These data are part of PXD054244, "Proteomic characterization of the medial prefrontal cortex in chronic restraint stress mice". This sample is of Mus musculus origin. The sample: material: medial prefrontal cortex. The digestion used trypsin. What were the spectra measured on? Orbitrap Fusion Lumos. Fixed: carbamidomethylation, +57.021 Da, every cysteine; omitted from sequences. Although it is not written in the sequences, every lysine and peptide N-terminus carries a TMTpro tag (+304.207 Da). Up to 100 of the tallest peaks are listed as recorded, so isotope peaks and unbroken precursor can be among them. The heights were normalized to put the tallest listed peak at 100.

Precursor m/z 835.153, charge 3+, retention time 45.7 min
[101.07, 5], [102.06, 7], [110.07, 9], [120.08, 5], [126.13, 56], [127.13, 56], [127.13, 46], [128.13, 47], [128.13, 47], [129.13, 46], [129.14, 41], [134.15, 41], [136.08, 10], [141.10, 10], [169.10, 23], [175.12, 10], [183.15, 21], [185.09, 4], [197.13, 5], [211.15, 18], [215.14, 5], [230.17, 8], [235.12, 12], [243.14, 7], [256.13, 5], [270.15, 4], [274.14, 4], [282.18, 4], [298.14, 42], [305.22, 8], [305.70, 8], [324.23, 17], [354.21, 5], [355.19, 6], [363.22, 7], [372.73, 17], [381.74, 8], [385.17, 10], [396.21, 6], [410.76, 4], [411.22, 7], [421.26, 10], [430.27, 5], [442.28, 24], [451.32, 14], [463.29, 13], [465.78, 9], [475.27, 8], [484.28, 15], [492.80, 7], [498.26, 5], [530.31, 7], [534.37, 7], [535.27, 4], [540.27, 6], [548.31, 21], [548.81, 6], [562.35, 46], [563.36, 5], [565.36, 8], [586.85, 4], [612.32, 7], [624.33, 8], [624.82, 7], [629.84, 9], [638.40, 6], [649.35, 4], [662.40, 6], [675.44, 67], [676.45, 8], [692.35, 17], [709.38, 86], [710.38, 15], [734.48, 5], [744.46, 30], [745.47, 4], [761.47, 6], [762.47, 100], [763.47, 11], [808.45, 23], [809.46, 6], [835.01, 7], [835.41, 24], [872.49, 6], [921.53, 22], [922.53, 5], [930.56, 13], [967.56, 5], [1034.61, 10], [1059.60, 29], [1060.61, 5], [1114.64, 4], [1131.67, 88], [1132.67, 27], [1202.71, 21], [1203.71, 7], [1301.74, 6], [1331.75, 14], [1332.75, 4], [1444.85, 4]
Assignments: {"175.12": "y1 +R", "475.27": "y4 +TAQ", "612.32": "y5 +H", "709.38": "y6 +P", "355.19": "y6++", "808.45": "y7 +V", "921.53": "y8 +L", "1034.61": "y9 +I", "1131.67": "y10 +P", "1202.71": "y11 +A", "1331.75": "y12 +E", "463.29": "b2 +GT", "562.35": "b3 +V", "675.44": "b4 +I", "762.47": "b5 +S", "930.56": "b7 +PA", "1059.60": "b8 +E", "1301.74": "b10 +LE", "692.35": "y6-NH3", "396.21": "y7-NH3++", "1114.64": "y10-NH3", "744.46": "b5-H2O", "734.48": "a5", "141.10": "int(PA-CO)", "169.10": "int(PA)", "183.15": "int(PI-CO)", "185.09": "int(SP)", "197.13": "int(VP)", "211.15": "int(PI)", "215.14": "int(EL-CO)", "235.12": "int(PH)", "243.14": "int(EL)", "256.13": "int(SPA)", "282.18": "int(API)", "298.14": "int(PAE)", "324.23": "int(PIL)", "385.17": "int(SPAE)", "411.22": "int(PAEL)", "535.27": "int(PHTAQ)", "540.27": "int(PAELE)", "101.07": "immonium Q", "102.06": "immonium E", "110.07": "immonium H", "305.22": "cleaved tag", "126.13": "tag reporter", "127.13": "tag reporter", "127.13": "tag reporter", "128.13": "tag reporter", "128.13": "tag reporter", "129.13": "tag reporter", "129.14": "tag reporter", "134.15": "tag reporter", "563.36": "b3 isotope", "710.38": "y6 isotope", "745.47": "b5-H2O isotope", "763.47": "b5 isotope", "922.53": "y8 isotope", "1060.61": "b8 isotope", "1132.67": "y10 isotope", "1203.71": "y11 isotope", "1332.75": "y12 isotope"}
Match: GTVISPAELEAPILVPHTAQR (confidence 90%)
Modified residues: only the fixed ones; Chemical formula: C106[13C]7H188N28[15N]2O33; Calculated mass: 2502.4131 Da; Taxon: Mus musculus; Precursor neutral mass: 2502.437 Da